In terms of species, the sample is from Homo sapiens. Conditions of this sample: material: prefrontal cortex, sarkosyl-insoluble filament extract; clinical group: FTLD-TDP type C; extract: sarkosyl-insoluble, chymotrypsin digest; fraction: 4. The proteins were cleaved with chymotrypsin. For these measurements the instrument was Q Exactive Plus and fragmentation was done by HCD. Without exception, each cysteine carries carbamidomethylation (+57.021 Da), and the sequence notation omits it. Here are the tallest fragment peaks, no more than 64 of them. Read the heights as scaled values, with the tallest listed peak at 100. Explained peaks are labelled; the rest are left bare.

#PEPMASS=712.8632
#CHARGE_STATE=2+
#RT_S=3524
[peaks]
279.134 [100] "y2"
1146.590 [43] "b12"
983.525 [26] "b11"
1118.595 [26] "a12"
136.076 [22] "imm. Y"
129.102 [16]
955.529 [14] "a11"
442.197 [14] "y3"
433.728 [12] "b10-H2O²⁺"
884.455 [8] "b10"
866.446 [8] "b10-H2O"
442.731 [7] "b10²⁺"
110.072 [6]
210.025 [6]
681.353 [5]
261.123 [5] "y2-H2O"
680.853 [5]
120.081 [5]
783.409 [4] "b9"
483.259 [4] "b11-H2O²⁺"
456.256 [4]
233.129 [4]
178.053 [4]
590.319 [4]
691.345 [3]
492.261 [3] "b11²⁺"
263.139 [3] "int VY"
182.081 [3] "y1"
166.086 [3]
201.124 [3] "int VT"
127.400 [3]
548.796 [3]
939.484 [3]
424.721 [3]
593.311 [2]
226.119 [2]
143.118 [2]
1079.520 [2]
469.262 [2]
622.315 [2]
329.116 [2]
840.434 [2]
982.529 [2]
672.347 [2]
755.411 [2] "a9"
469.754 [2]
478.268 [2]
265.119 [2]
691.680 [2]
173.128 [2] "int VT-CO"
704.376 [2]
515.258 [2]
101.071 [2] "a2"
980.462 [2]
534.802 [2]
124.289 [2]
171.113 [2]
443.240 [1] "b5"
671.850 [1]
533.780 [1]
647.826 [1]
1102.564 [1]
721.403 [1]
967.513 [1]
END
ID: AGSARSGPVTVYPY (strong, 90%)
Mods: none
Formula: C64H97N17O20
Calculated mass: 1423.7096 Da
Intensity explained: 72%
Cleavages seen: 6 of 13
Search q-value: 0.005
Protein: Immunoglobulin superfamily member 8 (IGSF8, Q969P0)
Protein positions: 560-573
Measured neutral mass: 1423.712 Da
Specificity: one end was not made by the enzyme
Order not shown by the fragments: A1-R5, S6-V9